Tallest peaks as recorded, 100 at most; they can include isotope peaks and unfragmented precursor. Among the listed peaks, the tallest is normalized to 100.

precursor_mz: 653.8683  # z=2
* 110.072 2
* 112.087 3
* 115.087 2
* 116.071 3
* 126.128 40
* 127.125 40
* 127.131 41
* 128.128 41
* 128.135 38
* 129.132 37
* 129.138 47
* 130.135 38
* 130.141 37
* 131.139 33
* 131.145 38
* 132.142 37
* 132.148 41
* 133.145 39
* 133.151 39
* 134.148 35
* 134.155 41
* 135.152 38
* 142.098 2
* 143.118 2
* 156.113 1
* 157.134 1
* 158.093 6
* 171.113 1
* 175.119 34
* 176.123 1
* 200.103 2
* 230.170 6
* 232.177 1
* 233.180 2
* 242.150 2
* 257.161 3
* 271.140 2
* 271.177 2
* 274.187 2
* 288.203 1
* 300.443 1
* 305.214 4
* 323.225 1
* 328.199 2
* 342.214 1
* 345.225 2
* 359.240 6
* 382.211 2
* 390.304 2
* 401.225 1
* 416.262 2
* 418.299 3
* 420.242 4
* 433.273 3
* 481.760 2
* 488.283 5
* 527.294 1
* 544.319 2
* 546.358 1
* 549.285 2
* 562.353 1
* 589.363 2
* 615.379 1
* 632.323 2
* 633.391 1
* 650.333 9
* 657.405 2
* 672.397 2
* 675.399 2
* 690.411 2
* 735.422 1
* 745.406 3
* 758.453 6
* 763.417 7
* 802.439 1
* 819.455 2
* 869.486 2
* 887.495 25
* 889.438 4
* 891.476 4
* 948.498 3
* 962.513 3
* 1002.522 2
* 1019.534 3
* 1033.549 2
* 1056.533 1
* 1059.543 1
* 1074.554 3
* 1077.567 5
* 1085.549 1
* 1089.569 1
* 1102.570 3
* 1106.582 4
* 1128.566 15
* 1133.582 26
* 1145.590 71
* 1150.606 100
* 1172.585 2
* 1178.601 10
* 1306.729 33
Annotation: 175.119 = y1; 274.187 = y2; 345.225 = y3; 416.262 = y4; 544.319 = y5; 657.405 = y6; 758.453 = y7; 887.495 = y8; 420.242 = b1; 549.285 = b2; 650.333 = b3; 763.417 = b4; 891.476 = b5; 962.513 = b6; 1033.549 = b7; 158.093 = y1-NH3; 257.161 = y2-NH3; 328.199 = y3-NH3; 527.294 = y5-NH3; 869.486 = y8-H2O; 632.323 = b3-H2O; 745.406 = b4-H2O; 735.422 = a4; 1306.729 = precursor; 242.150 = int(AAV); 271.140 = int(QAA); 112.087 = R-NH3 immonium; 305.214 = whole tag; 126.128 = tag reporter; 127.125 = tag reporter; 127.131 = tag reporter; 128.128 = tag reporter; 128.135 = tag reporter; 129.132 = tag reporter; 129.138 = tag reporter; 130.135 = tag reporter; 130.141 = tag reporter; 131.139 = tag reporter; 131.145 = tag reporter; 132.142 = tag reporter; 132.148 = tag reporter; 133.145 = tag reporter; 133.151 = tag reporter; 134.148 = tag reporter; 134.155 = tag reporter; 135.152 = tag reporter; 176.123 = y1 isotope
Putative IDs:
* (tmtpro)-DETLQAAVR: very strong, 99%
Modifications: a TMTpro tag on the N-terminus; Bond coverage: 8 of 8; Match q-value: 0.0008; Protein's organism: Homo sapiens; Residues the ladder does not order: none

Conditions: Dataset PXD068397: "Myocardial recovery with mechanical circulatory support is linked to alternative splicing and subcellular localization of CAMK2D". The sample was prepared from Homo sapiens. The proteins underwent trypsin digestion. MS instrument: Q Exactive HF-X. Fragments with a clear isotope pattern were recalculated as singly charged ions.